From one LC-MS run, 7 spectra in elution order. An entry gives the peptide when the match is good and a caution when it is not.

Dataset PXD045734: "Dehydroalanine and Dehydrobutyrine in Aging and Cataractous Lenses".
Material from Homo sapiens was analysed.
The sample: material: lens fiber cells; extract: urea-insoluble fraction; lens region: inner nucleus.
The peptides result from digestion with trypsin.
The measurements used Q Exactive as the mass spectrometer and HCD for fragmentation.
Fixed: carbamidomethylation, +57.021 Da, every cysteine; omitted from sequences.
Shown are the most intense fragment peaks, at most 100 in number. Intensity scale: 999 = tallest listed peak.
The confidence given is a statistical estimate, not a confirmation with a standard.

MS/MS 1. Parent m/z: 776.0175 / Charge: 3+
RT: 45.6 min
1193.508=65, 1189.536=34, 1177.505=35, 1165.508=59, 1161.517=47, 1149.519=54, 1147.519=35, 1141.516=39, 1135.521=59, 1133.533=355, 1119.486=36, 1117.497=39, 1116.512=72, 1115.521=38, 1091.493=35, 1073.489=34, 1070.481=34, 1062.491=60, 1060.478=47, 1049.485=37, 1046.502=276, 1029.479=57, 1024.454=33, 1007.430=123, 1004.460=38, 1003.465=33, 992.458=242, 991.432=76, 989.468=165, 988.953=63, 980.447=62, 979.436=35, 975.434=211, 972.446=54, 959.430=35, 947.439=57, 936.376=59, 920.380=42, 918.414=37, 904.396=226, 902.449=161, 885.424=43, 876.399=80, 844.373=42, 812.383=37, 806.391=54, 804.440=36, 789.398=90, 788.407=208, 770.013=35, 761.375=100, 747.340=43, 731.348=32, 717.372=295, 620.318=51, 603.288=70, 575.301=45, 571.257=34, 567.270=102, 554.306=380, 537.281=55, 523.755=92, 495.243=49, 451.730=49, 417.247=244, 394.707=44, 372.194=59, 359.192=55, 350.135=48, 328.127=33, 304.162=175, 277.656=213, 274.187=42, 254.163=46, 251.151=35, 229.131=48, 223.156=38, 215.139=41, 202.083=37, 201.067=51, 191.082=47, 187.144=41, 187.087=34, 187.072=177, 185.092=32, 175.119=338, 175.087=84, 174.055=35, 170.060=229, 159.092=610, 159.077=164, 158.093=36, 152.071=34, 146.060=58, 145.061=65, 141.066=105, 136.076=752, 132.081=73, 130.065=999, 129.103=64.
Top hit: GEYPRWDAW[Dioxidation]SGSNAYHIER [probable] / GEYPRW[Dioxidation]DAWSGSNAYHIER [unlikely]
PTMs: dioxidation on W9
Chemical formula: C103H140N30O33
Backbone bonds with an ion: 15 of 18
Precursor neutral mass: 2325.031 Da
Peak assignments (first sequence): immonium Y = 136.08 | immonium W = 159.09 | y4 = 554.31 | y10 = 1133.53 | y1 = 175.12 | y5 = 717.37 | y9 = 1046.50 | y3 = 417.25 | b7 = 904.40 | y4++ = 277.66 | b8 = 975.43 | y6 = 788.41 | b2 = 187.07 | y2 = 304.16 | a2 = 159.08 | y7 = 902.45 | y10++ = 567.27 | y9++ = 523.76 | a7 = 876.40 | y10-NH3 = 1116.51 | b5 = 603.29 | int. SG = 145.06 | b9 = 1193.51 | y16++ = 988.95 | y16-NH3++ = 980.45 | a9 = 1165.51 | y9-NH3 = 1029.48 | a8 = 947.44 | y4-NH3 = 537.28 | y5++ = 359.19 | y8-NH3 = 972.45 | y8++ = 495.24 | y7++ = 451.73 | b3 = 350.14 | int. PR = 254.16 | y6++ = 394.71 | y7-NH3 = 885.42 | int. PRWDAW[Dioxidation] = 844.37 | int. HI-CO = 223.16 | y10-H2O = 1115.52 | int. SN = 202.08 | y1-NH3 = 158.09 | int. HI = 251.15 | prec-H2O+++ = 770.01 | y17++ = 1070.48

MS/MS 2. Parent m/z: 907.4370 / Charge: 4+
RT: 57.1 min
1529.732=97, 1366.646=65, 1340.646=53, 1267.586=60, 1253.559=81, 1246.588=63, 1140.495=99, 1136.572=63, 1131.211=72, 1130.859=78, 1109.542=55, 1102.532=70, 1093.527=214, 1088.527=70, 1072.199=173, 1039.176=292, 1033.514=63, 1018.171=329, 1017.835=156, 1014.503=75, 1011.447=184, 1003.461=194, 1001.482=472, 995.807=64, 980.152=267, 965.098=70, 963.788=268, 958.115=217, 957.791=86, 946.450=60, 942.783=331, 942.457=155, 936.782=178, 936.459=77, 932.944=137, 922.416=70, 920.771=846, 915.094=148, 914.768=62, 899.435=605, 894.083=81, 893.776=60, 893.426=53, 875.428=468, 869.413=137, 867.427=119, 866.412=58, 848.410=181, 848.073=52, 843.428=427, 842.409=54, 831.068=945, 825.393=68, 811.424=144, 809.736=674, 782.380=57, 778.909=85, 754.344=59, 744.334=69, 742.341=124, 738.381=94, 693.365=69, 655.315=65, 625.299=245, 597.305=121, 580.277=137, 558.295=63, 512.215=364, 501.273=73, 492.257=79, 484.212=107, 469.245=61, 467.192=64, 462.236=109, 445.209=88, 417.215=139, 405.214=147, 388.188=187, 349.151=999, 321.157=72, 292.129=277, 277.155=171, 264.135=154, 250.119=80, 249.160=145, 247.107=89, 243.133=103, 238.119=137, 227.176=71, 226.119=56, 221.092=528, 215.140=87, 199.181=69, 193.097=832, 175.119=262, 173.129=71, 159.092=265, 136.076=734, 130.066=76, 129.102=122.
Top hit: GYQYLLEPGDFRHWN[Deamidated]EWGAFQPQM[Oxidation]QSLRR [possible] / GYQYLLEPGDFRHWN[Deamidated]EWGAFQP[Oxidation]QMQSLRR [unlikely] / GYQYLLEPGDFRHWNEWGAFQ[Deamidated]PQM[Oxidation]QSLRR [unlikely]
Precursor neutral mass: 3625.719 Da
Peak assignments (first sequence): b3 = 349.15 | y19+++ = 831.07 | y22+++ = 920.77 | a2 = 193.10 | immonium Y = 136.08 | b2 = 221.09 | y24+++ = 1001.48 | y14++ = 875.43 | y14-CH4SO++ = 843.43 | b4 = 512.22 | y25+++ = 1039.18 | int. YQ = 292.13 | y23+++ = 963.79 | immonium W = 159.09 | y1 = 175.12 | b5 = 625.30 | y26+++ = 1093.53 | int. YL = 277.16 | int. YQ-CO = 264.14 | int. QYL = 405.21 | int. YL-CO = 249.16 | y15++ = 932.94 | y20+++ = 869.41 | a5 = 597.31 | b7 = 867.43 | int. LE = 243.13 | b6 = 738.38 | int. LE-CO = 215.14 | a3 = 321.16 | int. LL = 227.18 | int. LL-CO = 199.18 | int. QP = 226.12

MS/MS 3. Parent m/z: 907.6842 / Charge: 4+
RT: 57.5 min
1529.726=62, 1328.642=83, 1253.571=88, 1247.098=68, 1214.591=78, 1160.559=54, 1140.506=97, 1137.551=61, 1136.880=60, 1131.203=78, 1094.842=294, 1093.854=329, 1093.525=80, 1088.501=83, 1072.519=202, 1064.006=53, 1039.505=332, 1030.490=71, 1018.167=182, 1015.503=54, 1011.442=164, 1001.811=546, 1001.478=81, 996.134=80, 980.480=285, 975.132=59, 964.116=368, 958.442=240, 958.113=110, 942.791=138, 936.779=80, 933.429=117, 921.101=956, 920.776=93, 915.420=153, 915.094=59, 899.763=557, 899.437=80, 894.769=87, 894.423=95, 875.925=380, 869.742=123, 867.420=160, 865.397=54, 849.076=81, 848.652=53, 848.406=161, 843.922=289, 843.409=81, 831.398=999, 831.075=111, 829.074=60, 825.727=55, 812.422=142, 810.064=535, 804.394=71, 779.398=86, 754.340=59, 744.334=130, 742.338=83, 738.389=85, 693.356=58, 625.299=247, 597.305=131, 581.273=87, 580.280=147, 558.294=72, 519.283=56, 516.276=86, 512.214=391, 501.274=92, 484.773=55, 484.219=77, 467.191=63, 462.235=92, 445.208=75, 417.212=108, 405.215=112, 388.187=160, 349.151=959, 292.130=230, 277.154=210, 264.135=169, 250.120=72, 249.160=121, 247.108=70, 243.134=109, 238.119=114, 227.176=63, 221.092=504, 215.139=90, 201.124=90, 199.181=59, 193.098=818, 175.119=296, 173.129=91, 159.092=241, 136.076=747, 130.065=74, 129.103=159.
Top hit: GYQYLLEPGDFRHWN[Deamidated]EWGAFQ[Deamidated]PQM[Oxidation]QSLRR [unlikely] / GYQYLLEPGDFRHWN[Deamidated]EWGAFQPQM[Oxidation]Q[Deamidated]SLRR [unlikely] / GYQYLLEPGDFRHWN[Deamidated]EWGAFQPQ[Deamidated]M[Oxidation]QSLRR [unlikely] / GYQYLLEPGDFRHWN[Deamidated]EWGAFQ[Deamidated]P[Oxidation]QMQSLRR [unlikely]
Precursor neutral mass: 3626.708 Da
Peak assignments (first sequence): y19+++ = 831.40 | b3 = 349.15 | y22+++ = 921.10 | a2 = 193.10 | immonium Y = 136.08 | y24+++ = 1001.81 | b2 = 221.09 | b4 = 512.21 | y14++ = 875.93 | y23+++ = 964.12 | y25+++ = 1039.51 | y26+++ = 1093.85 | y1 = 175.12 | y14-CH4SO++ = 843.92 | b5 = 625.30 | immonium W = 159.09 | int. YQ = 292.13 | int. YL = 277.15 | int. YQ-CO = 264.14 | b7 = 867.42 | a5 = 597.31 | y20+++ = 869.74 | int. YL-CO = 249.16 | y15++ = 933.43 | int. QYL = 405.22 | int. LE = 243.13 | int. SL-CO = 173.13 | int. LE-CO = 215.14 | int. SL = 201.12 | y8++ = 516.28 | b6 = 738.39 | b17-NH3++ = 1088.50 | a4 = 484.22 | int. AFQ[Deamidated]P = 445.21 | int. LL = 227.18 | int. LL-CO = 199.18 | int. YLLE = 519.28

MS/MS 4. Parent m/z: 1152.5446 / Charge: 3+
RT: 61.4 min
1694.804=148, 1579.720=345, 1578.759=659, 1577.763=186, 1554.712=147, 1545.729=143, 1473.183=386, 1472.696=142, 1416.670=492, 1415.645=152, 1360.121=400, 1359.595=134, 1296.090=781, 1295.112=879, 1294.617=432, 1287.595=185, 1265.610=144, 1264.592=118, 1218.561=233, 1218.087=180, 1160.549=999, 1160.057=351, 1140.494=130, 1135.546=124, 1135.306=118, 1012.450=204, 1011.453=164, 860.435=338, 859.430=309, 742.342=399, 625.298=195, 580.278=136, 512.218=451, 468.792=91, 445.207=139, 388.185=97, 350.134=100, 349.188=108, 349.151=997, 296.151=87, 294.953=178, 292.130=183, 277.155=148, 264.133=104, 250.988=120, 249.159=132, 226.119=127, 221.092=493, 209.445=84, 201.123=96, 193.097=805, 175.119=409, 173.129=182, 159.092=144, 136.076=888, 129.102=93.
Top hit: GYQYLLEPGDFRHWNEWGAFQPQ[Deamidated]MQSLR as its M+1 isotope [unlikely] / GYQYLLEPGDFRHWNEWGAFQ[Deamidated]PQ[Deamidated]MQSLR [unlikely] / GYQYLLEPGDFRHWNEWGAFQ[Deamidated]PQMQ[Deamidated]SLR [unlikely] / GYQYLLEPGDFRHWN[Deamidated]EWGAFQPQ[Deamidated]MQSLR [unlikely]
Precursor neutral mass: 3454.612 Da (M+1 peak)
Peak assignments (first sequence): b19++ = 1160.55 | b3 = 349.15 | immonium Y = 136.08 | y21++ isotope = 1295.11 | a2 = 193.10 | y13 = 1578.76 | b2 = 221.09 | b4 = 512.22 | y21++ = 1294.62 | y1 = 175.12 | y18++ = 1160.06 | y7 = 860.44 | b5 = 625.30 | int. YQ = 292.13 | int. SL-CO = 173.13 | y23++ = 1415.65 | int. YL = 277.16 | immonium W = 159.09 | int. YL-CO = 249.16 | int. QP = 226.12 | y9 = 1135.55 | int. YQ-CO = 264.13 | int. SL = 201.12

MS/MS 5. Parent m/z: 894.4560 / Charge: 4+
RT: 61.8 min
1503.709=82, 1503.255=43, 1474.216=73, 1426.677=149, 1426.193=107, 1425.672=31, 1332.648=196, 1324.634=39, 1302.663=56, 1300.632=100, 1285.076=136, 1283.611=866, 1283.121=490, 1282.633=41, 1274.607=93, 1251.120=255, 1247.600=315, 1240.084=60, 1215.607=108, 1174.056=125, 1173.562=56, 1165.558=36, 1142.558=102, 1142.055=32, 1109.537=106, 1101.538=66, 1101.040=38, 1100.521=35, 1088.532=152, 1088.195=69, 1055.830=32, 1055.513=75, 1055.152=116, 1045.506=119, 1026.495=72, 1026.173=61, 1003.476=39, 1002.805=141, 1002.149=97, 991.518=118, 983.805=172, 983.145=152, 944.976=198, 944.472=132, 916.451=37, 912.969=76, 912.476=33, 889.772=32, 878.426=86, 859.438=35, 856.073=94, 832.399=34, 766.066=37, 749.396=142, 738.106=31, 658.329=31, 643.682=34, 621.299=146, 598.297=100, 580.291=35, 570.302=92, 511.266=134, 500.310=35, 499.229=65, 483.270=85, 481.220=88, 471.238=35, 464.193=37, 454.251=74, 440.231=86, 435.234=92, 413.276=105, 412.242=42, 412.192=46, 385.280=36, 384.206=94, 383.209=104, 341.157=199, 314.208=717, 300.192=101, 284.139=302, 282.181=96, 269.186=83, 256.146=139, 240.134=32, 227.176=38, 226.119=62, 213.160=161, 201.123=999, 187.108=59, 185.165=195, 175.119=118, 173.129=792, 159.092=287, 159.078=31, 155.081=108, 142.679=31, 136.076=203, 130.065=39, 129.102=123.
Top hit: SIIVSAGPWVAFEQSN[Deamidated]FRGEM[Oxidation]FILEKGEYPR [probable]
PTMs: deamidation on N16 and oxidation on M21
Chemical formula: C164H244N40O48S
Backbone bonds with an ion: 20 of 30
Precursor neutral mass: 3573.795 Da
Peak assignments: b2 = 201.12 | b23-H2O++ = 1283.61 | a2 = 173.13 | b3 = 314.21 | y21++ = 1283.12 | y20++ = 1247.60 | int. PW = 284.14 | immonium W = 159.09 | immonium Y = 136.08 | y15++ isotope = 944.98 | y22++ = 1332.65 | int. IV-CO = 185.17 | int. IV = 213.16 | y24+++ = 983.15 | y5 = 621.30 | y6 = 749.40 | int. PW-CO = 256.15 | y15++ = 944.47 | y19++ = 1174.06 | y17++ = 1045.51 | y1 = 175.12 | y8 = 991.52 | int. GP = 155.08 | y18++ = 1109.54 | b4 = 413.28 | int. PWV = 383.21 | int. IVS = 300.19 | y25+++ = 1002.15 | int. IVS-H2O = 282.18 | y21-NH3++ = 1274.61 | y3 = 435.23 | y7 = 878.43 | int. GPWV = 440.23 | y24++ = 1474.22 | y18-NH3++ isotope = 1101.54 | int. AGP = 226.12 | int. VS = 187.11 | int. II = 227.18 | y18-NH3++ = 1101.04 | y19-NH3++ = 1165.56 | a4 = 385.28 | y18-H2O++ = 1100.52 | b5 = 500.31 | y15-CH4SO++ = 912.48 | y19-CH4SO++ = 1142.06 | y23++ = 1425.67 | int. SA = 159.08

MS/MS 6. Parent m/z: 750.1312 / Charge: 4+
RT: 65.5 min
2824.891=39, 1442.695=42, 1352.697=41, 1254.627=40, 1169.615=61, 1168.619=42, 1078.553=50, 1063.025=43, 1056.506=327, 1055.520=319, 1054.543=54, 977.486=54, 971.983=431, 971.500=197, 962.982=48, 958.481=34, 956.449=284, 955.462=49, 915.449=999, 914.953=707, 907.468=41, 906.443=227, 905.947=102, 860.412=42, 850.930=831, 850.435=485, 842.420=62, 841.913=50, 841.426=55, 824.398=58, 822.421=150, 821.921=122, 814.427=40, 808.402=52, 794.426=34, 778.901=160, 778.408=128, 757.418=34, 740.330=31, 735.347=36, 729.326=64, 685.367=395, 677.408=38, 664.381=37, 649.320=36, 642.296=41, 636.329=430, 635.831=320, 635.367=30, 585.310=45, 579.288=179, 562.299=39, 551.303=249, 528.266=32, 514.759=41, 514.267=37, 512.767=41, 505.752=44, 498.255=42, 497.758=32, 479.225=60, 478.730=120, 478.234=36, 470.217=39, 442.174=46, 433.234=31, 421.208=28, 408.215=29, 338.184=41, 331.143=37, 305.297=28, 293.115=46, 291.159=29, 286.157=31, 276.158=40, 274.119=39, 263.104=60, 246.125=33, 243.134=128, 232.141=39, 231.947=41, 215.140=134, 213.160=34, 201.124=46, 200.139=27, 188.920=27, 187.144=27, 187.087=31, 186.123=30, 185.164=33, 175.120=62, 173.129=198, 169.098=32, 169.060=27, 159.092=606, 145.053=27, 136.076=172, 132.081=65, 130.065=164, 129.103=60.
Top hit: FN[Deamidated]EIHSLNVLEGSWVLYELSNYRGR as its M+1 isotope [probable]
PTMs: deamidation on N2
Chemical formula: C136H202N36O41
Backbone bonds with an ion: 18 of 24
Precursor neutral mass: 2996.496 Da (M+1 peak)
Peak assignments: y15++ isotope = 915.45 | y14++ isotope = 850.93 | y15++ = 914.95 | immonium W = 159.09 | y14++ = 850.44 | y10++ isotope = 636.33 | y11++ = 685.37 | y10++ = 635.83 | b9 = 1055.52 | b8 = 956.45 | y4 = 551.30 | y15-NH3++ = 906.44 | int. SL-CO = 173.13 | y16++ = 971.50 | y9++ = 579.29 | immonium Y = 136.08 | y13++ isotope = 822.42 | int. EI-CO = 215.14 | int. EI = 243.13 | y12++ = 778.41 | y13++ = 821.92 | b8++ = 478.73 | y15-H2O++ = 905.95 | b6 = 729.33 | y1 = 175.12 | b7 = 842.42 | y20-NH3++ = 1169.62 | b2 = 263.10 | b7-H2O = 824.40 | y14-H2O++ = 841.43 | y8-NH3 = 977.49 | y14-NH3++ = 841.91 | y16-NH3++ = 962.98 | int. SL = 201.12 | int. YE = 293.12 | b10 = 1168.62 | y11-NH3 = 1352.70 | b5 = 642.30 | int. IHS = 338.18 | y4++ = 276.16 | int. SW = 274.12 | b8-NH3++ = 470.22 | y2 = 232.14 | int. GSW = 331.14 | y6-NH3 = 735.35 | b11++ = 649.32 | int. LSNY = 478.23 | int. VL = 213.16 | int. SW-CO = 246.13 | int. VL-CO = 185.16 | b9++ = 528.27 | y8++ = 497.76 | int. WV = 286.16 | y7++ = 433.23

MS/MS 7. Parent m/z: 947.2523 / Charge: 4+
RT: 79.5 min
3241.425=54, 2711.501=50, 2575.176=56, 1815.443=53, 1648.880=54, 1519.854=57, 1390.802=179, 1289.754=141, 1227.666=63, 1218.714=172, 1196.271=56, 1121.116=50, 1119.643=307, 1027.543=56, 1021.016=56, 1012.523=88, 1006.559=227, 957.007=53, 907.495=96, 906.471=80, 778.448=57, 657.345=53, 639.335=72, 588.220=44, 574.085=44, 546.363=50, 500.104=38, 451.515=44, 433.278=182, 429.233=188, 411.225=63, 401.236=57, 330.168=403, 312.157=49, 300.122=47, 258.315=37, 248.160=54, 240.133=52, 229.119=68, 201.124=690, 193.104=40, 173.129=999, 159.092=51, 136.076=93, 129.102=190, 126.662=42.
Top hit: TVEVVESIEKISTESIQTYEETAVIVETMIGKTK as its M+1 isotope [probable]
PTMs: none
Chemical formula: C165H278N38O60S
Backbone bonds with an ion: 20 of 33
Precursor neutral mass: 3784.980 Da (M+1 peak)
Peak assignments: a2 = 173.13 | b2 = 201.12 | b3 = 330.17 | y10 = 1119.64 | y9 = 1006.56 | y1-H2O = 129.10 | b4 = 429.23 | y4 = 433.28 | y13 = 1390.80 | y11 = 1218.71 | y12 = 1289.75 | y8 = 907.50 | immonium Y = 136.08 | y18-NH3++ = 1012.52 | y16++ = 906.47 | b6-H2O = 639.34 | int. VE = 229.12 | b11 = 1227.67 | b4-H2O = 411.23 | y14 = 1519.85 | a4 = 401.24 | y7 = 778.45 | y18++ = 1021.02 | y2 = 248.16 | y15 = 1648.88 | b6 = 657.35 | y17++ = 957.01 | y5 = 546.36 | b3-H2O = 312.16